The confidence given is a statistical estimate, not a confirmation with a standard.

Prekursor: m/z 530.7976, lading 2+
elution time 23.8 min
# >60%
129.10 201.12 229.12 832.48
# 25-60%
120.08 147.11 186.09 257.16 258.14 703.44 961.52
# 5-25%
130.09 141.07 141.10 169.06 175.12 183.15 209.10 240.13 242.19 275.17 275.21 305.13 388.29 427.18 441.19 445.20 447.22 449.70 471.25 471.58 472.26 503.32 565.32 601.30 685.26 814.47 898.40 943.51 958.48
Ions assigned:
y1-H2O	129.10
y1-NH3	130.09
y1	147.11
a2	201.12
b2	229.12
internal-LK	242.19
y2	275.21
y3	388.29
b4-H2O	427.18
b4	445.20
y8-H2O++	472.26
y4	503.32
y6	703.44
y7-H2O	814.47
y7	832.48
y8-H2O	943.51
y8	961.52
Top hit: VEESLDLKK, 99%
Modified residues: none | Chemical formula: C46H81N11O17 | Calculated monoisotopic mass: 1059.5812 Da | Precursor mass error: -0.5 ppm | Cleavages seen: 8 of 8 | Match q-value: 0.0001 | Organism: Dicentrarchus labrax | Observed mass: 1059.581 Da | Order not shown by the fragments: none

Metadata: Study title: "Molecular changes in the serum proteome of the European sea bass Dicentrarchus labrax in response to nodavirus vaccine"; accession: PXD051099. The sample was sourced from Dicentrarchus labrax. Sample conditions: material: blood serum. The digesting enzyme was trypsin. Spectrometer: Orbitrap Exploris 480.